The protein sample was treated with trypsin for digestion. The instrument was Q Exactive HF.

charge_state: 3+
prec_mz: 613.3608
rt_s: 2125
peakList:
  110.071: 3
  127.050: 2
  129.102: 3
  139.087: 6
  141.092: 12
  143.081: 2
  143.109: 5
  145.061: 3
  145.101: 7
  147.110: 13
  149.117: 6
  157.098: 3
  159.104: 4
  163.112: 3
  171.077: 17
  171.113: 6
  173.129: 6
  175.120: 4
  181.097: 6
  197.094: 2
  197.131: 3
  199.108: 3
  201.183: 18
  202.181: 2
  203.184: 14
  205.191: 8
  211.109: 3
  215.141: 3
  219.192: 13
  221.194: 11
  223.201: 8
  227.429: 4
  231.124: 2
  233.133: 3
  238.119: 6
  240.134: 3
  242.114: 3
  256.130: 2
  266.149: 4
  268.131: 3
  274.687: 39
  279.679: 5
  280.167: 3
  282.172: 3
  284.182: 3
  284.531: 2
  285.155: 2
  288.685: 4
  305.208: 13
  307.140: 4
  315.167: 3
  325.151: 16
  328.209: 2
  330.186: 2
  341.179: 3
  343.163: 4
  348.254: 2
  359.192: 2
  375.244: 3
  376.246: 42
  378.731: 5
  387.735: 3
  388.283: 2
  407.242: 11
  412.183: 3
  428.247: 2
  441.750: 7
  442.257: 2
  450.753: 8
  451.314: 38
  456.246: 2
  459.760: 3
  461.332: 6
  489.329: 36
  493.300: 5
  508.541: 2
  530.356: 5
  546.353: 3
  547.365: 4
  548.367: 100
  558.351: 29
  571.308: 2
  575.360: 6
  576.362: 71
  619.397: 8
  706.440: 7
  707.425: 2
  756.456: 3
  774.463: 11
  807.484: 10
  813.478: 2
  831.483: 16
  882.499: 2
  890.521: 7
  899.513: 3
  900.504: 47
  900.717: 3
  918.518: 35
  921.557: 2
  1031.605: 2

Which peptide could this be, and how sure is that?
[iTRAQ8plex]-ALSPTGSITSAPK[iTRAQ8plex] (0.99)

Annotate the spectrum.
127.050 int GS-H2O; 145.061 int GS; 171.113 int PT-CO; 181.097 int PT-H2O; 199.108 int PT; 274.687 y2(2+); 305.208 whole tag; 348.254 a1; 359.192 int TGSI; 376.246 b1; 451.314 y1; 461.332 a2; 489.329 b2; 530.356 y2-H2O; 548.367 y2; 558.351 b3-H2O; 576.362 b3; 619.397 y3; 706.440 y4; 756.456 b5-H2O; 774.463 b5; 807.484 y5; 813.478 b6-H2O; 831.483 b6; 890.521 a7; 900.504 b7-H2O; 918.518 b7; 1031.605 b8

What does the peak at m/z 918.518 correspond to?
m/z 918.518: b7, the first 7 residues (ALSPTGS), charge 1+.

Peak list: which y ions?
y1, y2, y3, y4 and y5.